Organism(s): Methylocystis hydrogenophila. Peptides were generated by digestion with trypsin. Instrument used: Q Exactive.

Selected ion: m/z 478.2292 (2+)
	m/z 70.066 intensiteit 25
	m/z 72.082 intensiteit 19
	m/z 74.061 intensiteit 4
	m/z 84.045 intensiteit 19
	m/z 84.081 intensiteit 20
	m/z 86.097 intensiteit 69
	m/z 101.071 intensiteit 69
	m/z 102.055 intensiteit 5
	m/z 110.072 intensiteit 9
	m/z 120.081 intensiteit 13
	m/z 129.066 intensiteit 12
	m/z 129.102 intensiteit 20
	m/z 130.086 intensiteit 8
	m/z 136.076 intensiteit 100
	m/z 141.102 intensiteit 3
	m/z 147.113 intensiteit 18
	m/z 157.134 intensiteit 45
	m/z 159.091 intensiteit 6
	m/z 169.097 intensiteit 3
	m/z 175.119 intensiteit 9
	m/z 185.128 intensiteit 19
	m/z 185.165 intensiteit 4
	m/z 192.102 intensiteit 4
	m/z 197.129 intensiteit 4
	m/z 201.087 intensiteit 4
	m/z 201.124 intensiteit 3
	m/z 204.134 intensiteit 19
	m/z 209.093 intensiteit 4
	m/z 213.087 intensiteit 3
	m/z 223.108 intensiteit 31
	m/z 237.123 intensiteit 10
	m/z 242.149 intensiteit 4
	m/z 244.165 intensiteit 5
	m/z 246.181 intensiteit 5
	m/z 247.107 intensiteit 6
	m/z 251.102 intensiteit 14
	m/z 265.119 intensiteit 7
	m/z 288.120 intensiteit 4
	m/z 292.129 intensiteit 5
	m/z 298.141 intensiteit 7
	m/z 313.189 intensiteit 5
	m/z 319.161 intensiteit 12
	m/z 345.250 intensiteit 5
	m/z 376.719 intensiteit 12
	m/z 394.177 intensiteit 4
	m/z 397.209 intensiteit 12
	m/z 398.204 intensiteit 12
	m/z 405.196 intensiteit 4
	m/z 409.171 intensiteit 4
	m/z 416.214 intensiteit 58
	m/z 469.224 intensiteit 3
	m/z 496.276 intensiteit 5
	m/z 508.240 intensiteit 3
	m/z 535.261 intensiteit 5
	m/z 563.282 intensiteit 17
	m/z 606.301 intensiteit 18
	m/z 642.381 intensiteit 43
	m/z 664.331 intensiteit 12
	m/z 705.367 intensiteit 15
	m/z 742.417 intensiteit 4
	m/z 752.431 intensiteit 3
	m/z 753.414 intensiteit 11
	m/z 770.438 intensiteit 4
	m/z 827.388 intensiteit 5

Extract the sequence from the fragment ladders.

With a charge of 2+, the precursor at m/z 478.2292 amounts to 954.444 Da as a neutral molecule.

Take water plus a proton (19.018) as the start and read the y series from the C-terminus:
y1 147.113: +128.095 = K
y2 204.134: +57.021 = G
y3 319.161: +115.027 = D
y4 416.214: +97.053 = P
y5 563.282: +147.068 = F
y6 664.331: +101.049 = T
y7 827.388: +163.057 = Y
Subtracting the last y ion from MH+: 128.06 = a gap that fits Q, or A + G (order open)

b series, N-terminal end first, starting from the mass of a proton (1.007):
b? 129.066: +128.059 = a gap that fits Q, or A + G (order open)
b? 292.129: +163.063 = Y

Sequence with mass gaps: [128.059]YTFPDGK.

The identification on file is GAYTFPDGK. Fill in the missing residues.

128.059 = GA (calculated 128.059)
Its calculated mass is 954.445 Da, and the precursor gives 954.444.

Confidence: firm, 99%
Ions assigned: 147.113 [y1 +K] | 204.134 [y2 +G] | 319.161 [y3 +D] | 416.214 [y4 +P] | 563.282 [y5 +F] | 664.331 [y6 +T] | 827.388 [y7 +Y] | 129.066 [b2 +GA] | 292.129 [b3 +Y] | 129.102 [y1-H2O] | 130.086 [y1-NH3] | 398.204 [y4-H2O] | 405.196 [y7-H2O++] | 101.071 [a2] | 469.224 [precursor-H2O++] | 213.087 [int PD] | 237.123 [int YT-CO] | 247.107 [int YT-H2O] | 265.119 [int YT] | 70.066 [immonium P] | 74.061 [immonium T] | 84.081 [immonium K-NH3] | 120.081 [immonium F] | 136.076 [immonium Y]